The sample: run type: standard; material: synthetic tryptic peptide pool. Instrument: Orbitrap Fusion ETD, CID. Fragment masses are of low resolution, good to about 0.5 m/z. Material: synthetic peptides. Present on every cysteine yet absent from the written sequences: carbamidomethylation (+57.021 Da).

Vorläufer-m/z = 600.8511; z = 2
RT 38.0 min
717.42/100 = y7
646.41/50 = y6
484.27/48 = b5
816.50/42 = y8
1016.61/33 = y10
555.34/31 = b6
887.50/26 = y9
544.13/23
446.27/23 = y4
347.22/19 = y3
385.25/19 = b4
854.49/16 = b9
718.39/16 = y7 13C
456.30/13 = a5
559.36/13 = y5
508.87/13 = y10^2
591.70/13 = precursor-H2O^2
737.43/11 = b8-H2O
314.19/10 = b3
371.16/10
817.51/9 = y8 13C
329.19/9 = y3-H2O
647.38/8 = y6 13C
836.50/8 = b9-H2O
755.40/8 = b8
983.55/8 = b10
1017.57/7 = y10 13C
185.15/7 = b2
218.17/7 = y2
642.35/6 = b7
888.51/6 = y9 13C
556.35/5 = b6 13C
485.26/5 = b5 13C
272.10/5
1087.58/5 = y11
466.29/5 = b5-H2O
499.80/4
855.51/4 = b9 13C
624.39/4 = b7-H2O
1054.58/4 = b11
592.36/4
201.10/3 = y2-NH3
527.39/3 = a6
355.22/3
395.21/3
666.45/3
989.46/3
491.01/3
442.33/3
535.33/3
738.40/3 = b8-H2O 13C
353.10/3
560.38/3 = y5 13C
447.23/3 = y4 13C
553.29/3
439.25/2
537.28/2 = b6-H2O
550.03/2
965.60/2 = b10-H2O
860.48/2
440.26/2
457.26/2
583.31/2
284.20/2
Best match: IAEAVASIVEAK
Conf.: 0.99
Error: +9.6 ppm
Specificity: one end was not made by the enzyme
Order not shown by the fragments: none